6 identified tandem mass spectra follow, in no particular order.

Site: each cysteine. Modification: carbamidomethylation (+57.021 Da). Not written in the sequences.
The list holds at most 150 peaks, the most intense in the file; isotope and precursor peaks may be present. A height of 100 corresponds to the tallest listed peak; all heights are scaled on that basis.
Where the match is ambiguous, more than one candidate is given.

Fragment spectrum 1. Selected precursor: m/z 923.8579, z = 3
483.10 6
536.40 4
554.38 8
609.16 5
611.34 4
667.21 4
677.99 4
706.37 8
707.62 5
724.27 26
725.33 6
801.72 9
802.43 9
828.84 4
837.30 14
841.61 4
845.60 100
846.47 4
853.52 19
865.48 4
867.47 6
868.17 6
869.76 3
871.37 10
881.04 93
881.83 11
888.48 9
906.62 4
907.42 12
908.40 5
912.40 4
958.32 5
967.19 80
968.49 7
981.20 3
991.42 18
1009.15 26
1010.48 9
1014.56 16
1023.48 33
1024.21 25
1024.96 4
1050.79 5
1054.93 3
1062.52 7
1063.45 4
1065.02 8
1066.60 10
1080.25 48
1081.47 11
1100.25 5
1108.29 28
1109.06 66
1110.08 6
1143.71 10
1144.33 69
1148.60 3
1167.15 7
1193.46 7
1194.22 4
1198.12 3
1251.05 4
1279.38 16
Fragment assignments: 845.60 is y16++ | 881.04 is y17++ | 967.19 is y9 | 1144.33 is y23++ | 1109.06 is y22++ | 1080.25 is y21++ or b13 | 1023.48 is y20++ | 724.27 is b9 | 1009.15 is b12 | 991.42 is b12-H2O | 1014.56 is y20-H2O++ | 1279.38 is y27++ | 837.30 is b10 | 907.42 is y18-H2O++ | 801.72 is y15++ | 1193.46 is y24++ | 483.10 is b6 | 725.33 is b9 isotope
Match: VLGGGVAGLLTAASPVQIVVGSFNTEGKK (confidence 0.90)
PTMs: none
Intensity explained: 67%

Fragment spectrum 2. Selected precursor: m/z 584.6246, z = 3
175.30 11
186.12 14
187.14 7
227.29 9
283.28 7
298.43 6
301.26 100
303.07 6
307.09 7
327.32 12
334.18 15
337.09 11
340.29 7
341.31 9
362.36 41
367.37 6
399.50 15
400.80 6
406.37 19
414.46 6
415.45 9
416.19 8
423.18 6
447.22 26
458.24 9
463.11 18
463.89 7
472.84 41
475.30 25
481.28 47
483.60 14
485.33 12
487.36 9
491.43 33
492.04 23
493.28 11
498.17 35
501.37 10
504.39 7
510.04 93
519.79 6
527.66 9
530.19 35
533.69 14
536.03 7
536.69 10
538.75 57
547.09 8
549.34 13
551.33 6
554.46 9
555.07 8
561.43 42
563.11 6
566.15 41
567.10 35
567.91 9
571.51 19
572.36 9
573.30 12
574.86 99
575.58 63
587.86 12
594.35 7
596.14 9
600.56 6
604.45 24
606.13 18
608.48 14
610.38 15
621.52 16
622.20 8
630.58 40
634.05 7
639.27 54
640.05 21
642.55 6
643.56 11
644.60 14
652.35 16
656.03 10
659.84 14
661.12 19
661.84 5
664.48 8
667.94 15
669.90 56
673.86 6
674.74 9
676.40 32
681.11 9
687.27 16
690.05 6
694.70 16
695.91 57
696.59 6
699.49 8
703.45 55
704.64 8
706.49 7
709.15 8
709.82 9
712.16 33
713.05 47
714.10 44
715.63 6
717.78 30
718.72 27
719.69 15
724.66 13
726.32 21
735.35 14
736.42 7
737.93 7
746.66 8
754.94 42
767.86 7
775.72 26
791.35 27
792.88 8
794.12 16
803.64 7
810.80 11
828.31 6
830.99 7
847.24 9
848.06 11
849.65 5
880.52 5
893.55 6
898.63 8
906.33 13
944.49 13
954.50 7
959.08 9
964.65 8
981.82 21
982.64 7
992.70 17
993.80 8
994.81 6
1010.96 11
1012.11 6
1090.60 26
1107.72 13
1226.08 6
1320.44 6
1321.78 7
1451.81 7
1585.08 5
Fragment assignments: 301.26 is y3 | 574.86 is y10++ | 510.04 is y13+++ | 695.91 is y12++ | 538.75 is b9++ | 669.90 is b11++ | 639.27 is y11++ | 481.28 is b8++ | 561.43 is y5 | 362.36 is b3 | 676.40 is y6 | 791.35 is y7 | 475.30 is b4 | 604.45 is b5 | 726.32 is b12++ | 334.18 is a3 | 186.12 is y2-H2O | 906.33 is y8 | 803.64 is b14++ | 1451.81 is b12 | 414.46 is y4
Match: (-17.03)-QLHIENKDDDFIPGK (confidence 0.99)
PTMs: cyclisation to pyroglutamate on the N-terminus
Intensity explained: 32%

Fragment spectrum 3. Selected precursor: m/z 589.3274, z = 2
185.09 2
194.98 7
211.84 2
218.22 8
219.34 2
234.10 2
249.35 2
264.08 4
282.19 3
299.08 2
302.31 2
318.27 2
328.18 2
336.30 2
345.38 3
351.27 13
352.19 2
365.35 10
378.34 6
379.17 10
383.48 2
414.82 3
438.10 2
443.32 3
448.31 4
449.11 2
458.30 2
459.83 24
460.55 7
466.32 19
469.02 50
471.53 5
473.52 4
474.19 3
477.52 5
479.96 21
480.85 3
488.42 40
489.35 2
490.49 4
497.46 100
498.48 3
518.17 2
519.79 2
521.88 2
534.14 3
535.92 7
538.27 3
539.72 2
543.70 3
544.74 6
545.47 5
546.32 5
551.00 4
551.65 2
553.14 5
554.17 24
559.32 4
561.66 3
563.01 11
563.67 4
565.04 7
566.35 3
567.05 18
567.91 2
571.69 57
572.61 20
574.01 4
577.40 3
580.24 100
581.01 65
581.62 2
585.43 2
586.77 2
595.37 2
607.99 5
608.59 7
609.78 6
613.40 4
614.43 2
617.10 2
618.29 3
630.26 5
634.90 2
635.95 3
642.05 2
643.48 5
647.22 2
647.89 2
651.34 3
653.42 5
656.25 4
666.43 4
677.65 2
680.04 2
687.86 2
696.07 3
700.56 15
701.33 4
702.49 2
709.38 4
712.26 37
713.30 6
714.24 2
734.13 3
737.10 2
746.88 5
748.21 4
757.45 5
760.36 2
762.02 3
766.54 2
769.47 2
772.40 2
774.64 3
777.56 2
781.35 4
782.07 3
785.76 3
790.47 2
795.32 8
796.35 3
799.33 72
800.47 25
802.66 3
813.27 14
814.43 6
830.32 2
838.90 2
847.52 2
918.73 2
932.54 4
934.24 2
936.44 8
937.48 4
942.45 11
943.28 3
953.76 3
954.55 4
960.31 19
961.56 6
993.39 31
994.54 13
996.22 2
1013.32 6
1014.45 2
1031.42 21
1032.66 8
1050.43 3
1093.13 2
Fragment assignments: 580.24 is parent-H2O++ | 497.46 is y9++ | 799.33 is y7 | 469.02 is y8++ | 712.26 is y6 | 993.39 is y9 | 800.47 is y7 isotope | 554.17 is y10++ | 459.83 is y8-H2O++ | 1031.42 is b10 | 960.31 is b9 | 813.27 is b8 | 994.54 is y9 isotope | 942.45 is b9-H2O | 379.17 is b4 | 218.22 is y2 | 795.32 is b8-H2O | 936.44 is y8 | 814.43 is b8 isotope | 713.30 is y6 isotope | 781.35 is y7-H2O | 937.48 is y8 isotope | 796.35 is b8-H2O isotope | 943.28 is b9-H2O isotope
Match: ALGHSFTVFAK (confidence 0.99)
PTMs: none
Intensity explained: 48%

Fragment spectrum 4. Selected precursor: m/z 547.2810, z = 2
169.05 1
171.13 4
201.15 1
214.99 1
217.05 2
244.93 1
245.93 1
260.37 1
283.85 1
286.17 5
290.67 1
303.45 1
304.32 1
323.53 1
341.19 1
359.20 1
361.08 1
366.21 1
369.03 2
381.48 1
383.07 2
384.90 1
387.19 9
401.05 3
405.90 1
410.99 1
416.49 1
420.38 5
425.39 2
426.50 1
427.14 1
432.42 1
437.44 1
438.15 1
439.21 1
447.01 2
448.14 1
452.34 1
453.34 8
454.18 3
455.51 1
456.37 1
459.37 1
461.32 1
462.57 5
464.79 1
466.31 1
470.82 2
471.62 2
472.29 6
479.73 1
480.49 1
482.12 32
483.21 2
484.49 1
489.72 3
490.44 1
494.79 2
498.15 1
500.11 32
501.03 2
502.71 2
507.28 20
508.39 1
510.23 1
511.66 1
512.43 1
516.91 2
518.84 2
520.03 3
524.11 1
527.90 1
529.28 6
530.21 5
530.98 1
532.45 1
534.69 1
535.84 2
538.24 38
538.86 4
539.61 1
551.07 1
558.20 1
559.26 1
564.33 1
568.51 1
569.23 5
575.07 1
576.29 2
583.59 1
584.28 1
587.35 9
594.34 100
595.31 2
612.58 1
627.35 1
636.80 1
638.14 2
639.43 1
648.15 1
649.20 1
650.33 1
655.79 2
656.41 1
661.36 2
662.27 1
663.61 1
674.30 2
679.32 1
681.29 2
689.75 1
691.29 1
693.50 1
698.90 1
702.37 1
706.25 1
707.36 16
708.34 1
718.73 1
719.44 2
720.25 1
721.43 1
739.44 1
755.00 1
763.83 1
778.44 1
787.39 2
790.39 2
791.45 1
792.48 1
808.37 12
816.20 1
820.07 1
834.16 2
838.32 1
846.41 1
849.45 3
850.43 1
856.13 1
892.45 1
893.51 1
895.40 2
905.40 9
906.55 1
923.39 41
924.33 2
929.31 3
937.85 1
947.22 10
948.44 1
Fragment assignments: 594.34 is y5 | 923.39 is y8 | 538.24 is parent-H2O++ | 500.11 is b5 | 507.28 is y4 | 707.36 is y6 | 808.37 is y7 | 387.19 is b4 | 905.40 is y8-H2O | 587.35 is b6 | 453.34 is y8-H2O++ | 472.29 is a5 | 420.38 is y3 | 569.23 is b6-H2O | 286.17 is b3 | 171.13 is b2 | 674.30 is b7 | 924.33 is y8 isotope | 595.31 is y5 isotope | 576.29 is y5-H2O | 501.03 is b5 isotope | 508.39 is y4 isotope | 906.55 is y8-H2O isotope | 708.34 is y6 isotope
Match: AVDTISSCLK (confidence 0.99)
PTMs: only the fixed ones
Intensity explained: 64%

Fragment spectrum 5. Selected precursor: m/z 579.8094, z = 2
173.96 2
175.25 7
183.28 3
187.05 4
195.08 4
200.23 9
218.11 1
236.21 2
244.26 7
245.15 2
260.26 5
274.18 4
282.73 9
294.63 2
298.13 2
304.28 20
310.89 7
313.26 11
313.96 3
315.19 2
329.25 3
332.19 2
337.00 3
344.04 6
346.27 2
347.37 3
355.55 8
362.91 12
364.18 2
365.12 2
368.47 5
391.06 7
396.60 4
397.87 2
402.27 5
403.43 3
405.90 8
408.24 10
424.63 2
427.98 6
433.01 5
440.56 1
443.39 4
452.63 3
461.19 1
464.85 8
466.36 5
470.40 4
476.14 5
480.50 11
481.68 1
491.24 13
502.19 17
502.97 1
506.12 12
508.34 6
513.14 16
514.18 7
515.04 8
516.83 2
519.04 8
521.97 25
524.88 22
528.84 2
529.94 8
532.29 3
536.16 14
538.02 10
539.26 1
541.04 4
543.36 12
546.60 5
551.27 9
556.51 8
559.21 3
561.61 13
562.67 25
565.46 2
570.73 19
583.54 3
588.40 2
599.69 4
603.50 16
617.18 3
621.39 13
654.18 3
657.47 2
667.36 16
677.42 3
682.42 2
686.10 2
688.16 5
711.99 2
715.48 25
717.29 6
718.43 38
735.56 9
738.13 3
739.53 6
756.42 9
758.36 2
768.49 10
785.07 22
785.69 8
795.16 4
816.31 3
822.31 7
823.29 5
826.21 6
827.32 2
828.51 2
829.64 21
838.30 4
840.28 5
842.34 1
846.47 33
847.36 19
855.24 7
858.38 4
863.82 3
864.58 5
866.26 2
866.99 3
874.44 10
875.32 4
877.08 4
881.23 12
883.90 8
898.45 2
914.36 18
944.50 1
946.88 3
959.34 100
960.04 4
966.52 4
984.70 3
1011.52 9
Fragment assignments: 959.34 is y8 | 718.43 is y6 | 846.47 is y7 | 304.28 is y2 | 570.73 is parent-H2O++ | 847.36 is y7 isotope | 502.19 is y4 | 603.50 is y5 | 313.26 is b3 | 480.50 is y8++ | 756.42 is b7 | 200.23 is b2 | 175.25 is y1 | 966.52 is b9-H2O | 828.51 is y7-H2O | 657.47 is b6
Match: AQIQDTVVER (confidence 0.99)
PTMs: none
Intensity explained: 30%

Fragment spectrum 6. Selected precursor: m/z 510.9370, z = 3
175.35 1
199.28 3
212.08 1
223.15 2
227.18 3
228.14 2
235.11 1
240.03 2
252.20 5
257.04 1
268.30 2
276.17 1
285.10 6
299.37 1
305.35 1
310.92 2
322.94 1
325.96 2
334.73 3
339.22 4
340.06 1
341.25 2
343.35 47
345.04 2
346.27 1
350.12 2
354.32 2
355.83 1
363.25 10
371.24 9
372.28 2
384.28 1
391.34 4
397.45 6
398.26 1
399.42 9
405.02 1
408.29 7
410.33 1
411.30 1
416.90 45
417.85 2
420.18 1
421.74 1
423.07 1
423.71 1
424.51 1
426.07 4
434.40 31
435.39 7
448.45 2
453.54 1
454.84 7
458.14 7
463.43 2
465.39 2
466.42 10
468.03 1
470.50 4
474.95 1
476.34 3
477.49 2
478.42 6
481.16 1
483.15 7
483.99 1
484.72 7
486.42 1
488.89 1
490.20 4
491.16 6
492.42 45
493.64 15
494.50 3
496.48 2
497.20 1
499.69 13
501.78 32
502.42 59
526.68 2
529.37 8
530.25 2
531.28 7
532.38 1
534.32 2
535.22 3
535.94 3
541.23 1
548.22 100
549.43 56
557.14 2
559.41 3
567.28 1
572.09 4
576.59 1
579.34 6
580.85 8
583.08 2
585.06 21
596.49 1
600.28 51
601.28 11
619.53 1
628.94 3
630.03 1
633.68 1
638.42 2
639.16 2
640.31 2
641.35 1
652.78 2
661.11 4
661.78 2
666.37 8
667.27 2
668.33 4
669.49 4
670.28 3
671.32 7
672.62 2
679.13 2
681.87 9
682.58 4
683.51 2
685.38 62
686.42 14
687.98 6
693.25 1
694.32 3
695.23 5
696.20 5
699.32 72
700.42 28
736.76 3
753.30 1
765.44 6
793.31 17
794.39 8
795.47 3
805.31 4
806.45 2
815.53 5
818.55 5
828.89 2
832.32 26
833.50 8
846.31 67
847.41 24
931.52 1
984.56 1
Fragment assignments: 548.22 is y5 | 699.32 is b7 | 846.31 is b8 | 685.38 is y6 | 600.28 is b6 | 343.35 is y6++ or a3 | 416.90 is y7++ | 492.42 is b9++ | 501.78 is y9++ | 434.40 is y4 | 700.42 is b7 isotope | 832.32 is y7 | 847.41 is b8 isotope | 585.06 is b11++ | 686.42 is y6 isotope | 601.28 is b6 isotope | 363.25 is y3 | 466.42 is y8++ | 371.24 is b3 | 529.37 is b5 | 580.85 is y11++ | 833.50 is y7 isotope | 458.14 is b4 | 435.39 is y4 isotope | 372.28 is b3 isotope | 530.25 is b5 isotope
Match: RVDSAAVFHNASTR (confidence 0.99)
PTMs: none
Intensity explained: 60%

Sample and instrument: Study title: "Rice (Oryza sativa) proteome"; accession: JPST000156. Organism(s): Oryza sativa. Shotgun proteogenomics of undifferentiated cultured rice cells to build a proteome database that maps peptides to the rice genome and finds novel gene features. Tryptic digests were analysed unfractionated or after strong cation exchange or isoelectric focusing fractionation. The enzyme used for digestion was trypsin. For these measurements the instrument was LTQ Orbitrap. Low-resolution MS/MS; allow 0.5 m/z on fragment masses.